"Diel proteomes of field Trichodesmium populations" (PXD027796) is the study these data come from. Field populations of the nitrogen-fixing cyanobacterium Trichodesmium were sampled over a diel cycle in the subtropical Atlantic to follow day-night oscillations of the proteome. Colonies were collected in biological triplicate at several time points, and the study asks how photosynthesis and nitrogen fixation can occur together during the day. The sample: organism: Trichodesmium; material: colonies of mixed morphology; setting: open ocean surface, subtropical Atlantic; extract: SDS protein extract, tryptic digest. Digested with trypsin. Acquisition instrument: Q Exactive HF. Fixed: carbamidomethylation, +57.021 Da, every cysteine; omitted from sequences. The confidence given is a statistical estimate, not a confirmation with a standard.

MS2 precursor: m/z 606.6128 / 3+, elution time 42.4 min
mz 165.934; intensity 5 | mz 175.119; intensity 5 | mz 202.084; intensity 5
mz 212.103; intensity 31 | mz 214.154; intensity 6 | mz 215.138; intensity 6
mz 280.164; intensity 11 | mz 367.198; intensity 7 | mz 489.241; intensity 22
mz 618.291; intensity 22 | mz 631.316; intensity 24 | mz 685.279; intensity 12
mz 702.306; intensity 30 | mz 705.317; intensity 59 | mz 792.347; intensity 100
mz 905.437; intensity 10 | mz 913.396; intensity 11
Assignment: SNKEENPNISSEENAR
Assignment confidence: 99%
Modifications: none
Elemental formula: C71H116N24O32
Mass error: -1.2 ppm
Precursor neutral mass: 1816.817 Da
Fragment ions: 175.119 y(1), 202.084 b(2), 212.103 int(NP), 489.241 y(4), 618.291 y(5), 685.279 b(6)-NH3, 702.306 b(6), 705.317 y(6), 792.347 y(7), 905.437 y(8), 913.396 b(8)